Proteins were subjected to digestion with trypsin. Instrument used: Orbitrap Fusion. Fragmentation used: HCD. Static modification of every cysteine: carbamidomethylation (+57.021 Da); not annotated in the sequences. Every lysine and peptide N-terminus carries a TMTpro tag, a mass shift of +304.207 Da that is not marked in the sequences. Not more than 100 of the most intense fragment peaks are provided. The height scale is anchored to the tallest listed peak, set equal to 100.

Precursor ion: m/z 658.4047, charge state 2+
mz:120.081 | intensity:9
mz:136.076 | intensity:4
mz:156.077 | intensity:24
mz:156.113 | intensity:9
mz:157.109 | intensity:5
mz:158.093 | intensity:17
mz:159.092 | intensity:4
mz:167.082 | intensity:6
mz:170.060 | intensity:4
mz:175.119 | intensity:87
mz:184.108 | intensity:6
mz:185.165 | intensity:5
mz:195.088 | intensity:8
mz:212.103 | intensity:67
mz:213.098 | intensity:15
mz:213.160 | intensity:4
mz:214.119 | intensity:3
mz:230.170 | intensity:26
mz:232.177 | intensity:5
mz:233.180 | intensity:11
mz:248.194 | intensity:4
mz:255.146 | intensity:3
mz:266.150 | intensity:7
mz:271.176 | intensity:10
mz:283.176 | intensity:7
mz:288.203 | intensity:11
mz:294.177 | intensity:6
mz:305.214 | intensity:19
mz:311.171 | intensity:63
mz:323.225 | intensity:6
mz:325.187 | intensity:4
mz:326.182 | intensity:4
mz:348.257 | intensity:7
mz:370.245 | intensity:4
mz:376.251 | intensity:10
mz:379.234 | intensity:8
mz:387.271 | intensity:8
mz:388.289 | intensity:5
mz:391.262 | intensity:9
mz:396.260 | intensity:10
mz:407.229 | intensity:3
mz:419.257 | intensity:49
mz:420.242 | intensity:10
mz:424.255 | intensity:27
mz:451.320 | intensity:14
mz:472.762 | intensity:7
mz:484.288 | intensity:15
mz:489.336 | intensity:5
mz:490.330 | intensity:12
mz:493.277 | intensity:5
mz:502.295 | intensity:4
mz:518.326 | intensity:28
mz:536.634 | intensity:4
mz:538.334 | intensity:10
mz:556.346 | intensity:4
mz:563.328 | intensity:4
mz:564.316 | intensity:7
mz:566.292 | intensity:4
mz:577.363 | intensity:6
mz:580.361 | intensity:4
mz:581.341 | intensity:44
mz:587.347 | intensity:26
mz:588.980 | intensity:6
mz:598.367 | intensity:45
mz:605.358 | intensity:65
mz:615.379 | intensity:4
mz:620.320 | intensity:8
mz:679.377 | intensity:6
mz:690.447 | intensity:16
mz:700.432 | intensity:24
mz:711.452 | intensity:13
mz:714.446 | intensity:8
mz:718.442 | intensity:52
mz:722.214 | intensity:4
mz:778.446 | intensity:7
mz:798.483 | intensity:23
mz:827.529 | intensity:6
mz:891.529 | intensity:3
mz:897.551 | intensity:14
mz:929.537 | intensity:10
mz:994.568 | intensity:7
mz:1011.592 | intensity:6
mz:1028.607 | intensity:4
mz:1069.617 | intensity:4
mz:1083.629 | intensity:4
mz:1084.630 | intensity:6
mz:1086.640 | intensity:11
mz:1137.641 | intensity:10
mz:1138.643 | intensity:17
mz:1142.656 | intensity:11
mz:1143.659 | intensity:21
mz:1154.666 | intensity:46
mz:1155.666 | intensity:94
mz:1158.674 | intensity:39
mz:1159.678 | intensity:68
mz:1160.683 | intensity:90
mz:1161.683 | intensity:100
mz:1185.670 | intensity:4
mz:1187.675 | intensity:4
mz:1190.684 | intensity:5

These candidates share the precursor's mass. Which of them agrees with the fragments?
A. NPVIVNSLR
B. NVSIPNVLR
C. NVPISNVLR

B

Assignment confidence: confident, 99%
Fragment ions: 175.12 = y1, 605.36 = b3, 311.17 = internal PNV, 718.44 = b4, 419.26 = b1, 598.37 = y5, 581.34 = y5-NH3, 518.33 = b2, 424.26 = internal IPNV, 587.35 = b3-H2O, 700.43 = b4-H2O, 798.48 = y7, 305.21 = whole tag, 158.09 = y1-NH3, 690.45 = a4, 484.29 = y4-NH3, 897.55 = y8, 711.45 = y6, 490.33 = a2, 288.20 = y2, 271.18 = y2-NH3, 929.54 = b6, 391.26 = a1, 387.27 = y3, 577.36 = a3, 157.11 = y1-H2O, 1028.61 = b7, 325.19 = internal IPN, 370.25 = y3-NH3